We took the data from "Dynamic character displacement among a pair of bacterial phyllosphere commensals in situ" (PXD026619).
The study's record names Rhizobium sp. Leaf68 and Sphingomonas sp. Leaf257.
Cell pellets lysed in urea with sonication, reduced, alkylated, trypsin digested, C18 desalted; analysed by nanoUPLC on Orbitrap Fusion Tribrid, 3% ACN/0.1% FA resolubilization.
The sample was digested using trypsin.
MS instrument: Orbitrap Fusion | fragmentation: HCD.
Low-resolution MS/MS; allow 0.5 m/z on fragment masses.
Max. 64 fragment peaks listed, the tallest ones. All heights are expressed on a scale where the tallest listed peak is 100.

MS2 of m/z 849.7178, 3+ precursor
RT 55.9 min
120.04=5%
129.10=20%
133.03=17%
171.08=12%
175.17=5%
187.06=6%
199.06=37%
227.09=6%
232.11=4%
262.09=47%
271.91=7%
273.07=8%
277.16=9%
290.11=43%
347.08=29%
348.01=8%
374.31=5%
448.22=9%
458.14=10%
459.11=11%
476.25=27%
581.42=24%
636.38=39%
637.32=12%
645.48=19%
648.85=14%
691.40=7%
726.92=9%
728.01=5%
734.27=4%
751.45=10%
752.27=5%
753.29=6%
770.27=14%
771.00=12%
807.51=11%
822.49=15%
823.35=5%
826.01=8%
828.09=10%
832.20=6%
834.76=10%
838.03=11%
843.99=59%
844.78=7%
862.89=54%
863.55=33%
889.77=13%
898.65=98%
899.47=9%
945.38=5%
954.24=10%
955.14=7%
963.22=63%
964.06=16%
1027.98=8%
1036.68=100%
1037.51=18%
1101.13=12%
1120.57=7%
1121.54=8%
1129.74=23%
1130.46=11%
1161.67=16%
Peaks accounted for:
- 175.17: y1 +R
- 232.11: y2 +G
- 636.38: y5 +WFA
- 751.45: y6 +D
- 822.49: y7 +A
- 1161.67: y10 +PNK
- 581.42: y10++
- 645.48: y11++ +K
- 726.92: y12++ +Y
- 770.27: y13++ +S
- 834.76: y14++ +Q
- 862.89: y15++ +G
- 898.65: y16++ +A
- 963.22: y17++ +E
- 1036.68: y18++ +F
- 691.40: y18+++
- 1101.13: y19++ +E
- 1129.74: y20++ +G
- 290.11: b2 +C[Carbamidomethyl]E
- 347.08: b3 +G
- 476.25: b4 +E
- 954.24: y17-H2O++
- 1120.57: y20-H2O++
- 458.14: b4-H2O
- 734.27: b6-H2O
- 133.03: a1
- 262.09: a2
- 448.22: a4
- 843.99: parent-H2O+++
- 120.04: immonium F
- 637.32: y5 isotope
Interpretation: C[Carbamidomethyl]EGEFEAGQSYKPNKADWFAGR
ID confidence: 99%
Modifications: carbamidomethylation on C1; Monoisotopic mass: 2546.1285 Da; Matched intensity: 69%; Cleavages seen: 16 of 21; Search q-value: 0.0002